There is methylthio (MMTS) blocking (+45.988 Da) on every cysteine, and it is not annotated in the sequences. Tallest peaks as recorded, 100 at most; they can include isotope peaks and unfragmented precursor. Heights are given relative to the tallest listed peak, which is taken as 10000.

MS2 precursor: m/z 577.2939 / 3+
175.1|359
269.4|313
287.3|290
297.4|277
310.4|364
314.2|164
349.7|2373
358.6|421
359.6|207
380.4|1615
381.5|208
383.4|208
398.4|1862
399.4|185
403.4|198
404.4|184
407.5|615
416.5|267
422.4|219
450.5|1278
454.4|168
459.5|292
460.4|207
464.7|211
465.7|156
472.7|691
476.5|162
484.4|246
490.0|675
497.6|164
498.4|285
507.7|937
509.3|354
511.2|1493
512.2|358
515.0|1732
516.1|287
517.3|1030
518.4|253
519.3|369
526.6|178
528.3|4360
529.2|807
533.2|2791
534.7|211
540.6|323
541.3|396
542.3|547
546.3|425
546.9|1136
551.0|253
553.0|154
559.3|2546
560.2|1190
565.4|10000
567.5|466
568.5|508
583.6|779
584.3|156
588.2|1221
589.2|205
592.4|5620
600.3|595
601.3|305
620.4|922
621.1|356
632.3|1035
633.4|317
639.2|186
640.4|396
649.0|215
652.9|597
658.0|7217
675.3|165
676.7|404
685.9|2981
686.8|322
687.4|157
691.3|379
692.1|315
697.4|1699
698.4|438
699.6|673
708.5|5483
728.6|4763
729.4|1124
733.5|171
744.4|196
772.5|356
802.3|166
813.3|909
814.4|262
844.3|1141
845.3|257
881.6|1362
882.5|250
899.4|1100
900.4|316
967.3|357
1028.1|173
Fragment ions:
ion	m/z
y12++	658.0
y11++	592.4
y13++	708.5
y10++	528.3
y9++	450.5
b6	546.9
y9	899.4
y6	632.3
y5	517.3
b8-H2O	813.3
y1	175.1
y15++	772.5
y6 isotope	633.4
y9 isotope	900.4
b8-H2O isotope	814.4
y5 isotope	518.4
y8	802.3
Sequences that fit:
1) EGGATMQRPGLDGTAIR (0.99)
Modifications: none; Calculated monoisotopic mass: 1728.8577 Da; Explained intensity: 33%; Cleavages seen: 10 of 16; Protein: Eukaryotic translation initiation factor 3 subunit G (BEMITA_LOCUS10083, A0A9P0F4C5); Residues: 183-199; Protein's organism: Bemisia tabaci

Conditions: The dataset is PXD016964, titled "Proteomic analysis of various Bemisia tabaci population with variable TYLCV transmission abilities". Derived from Bemisia tabaci. Recorded for this sample: material: whole adult insects; medium: cotton seedlings. The digesting enzyme was trypsin. The mass spectrometer used for acquisition was LTQ Orbitrap Velos. The fragment scans are low resolution (about ±0.5 m/z).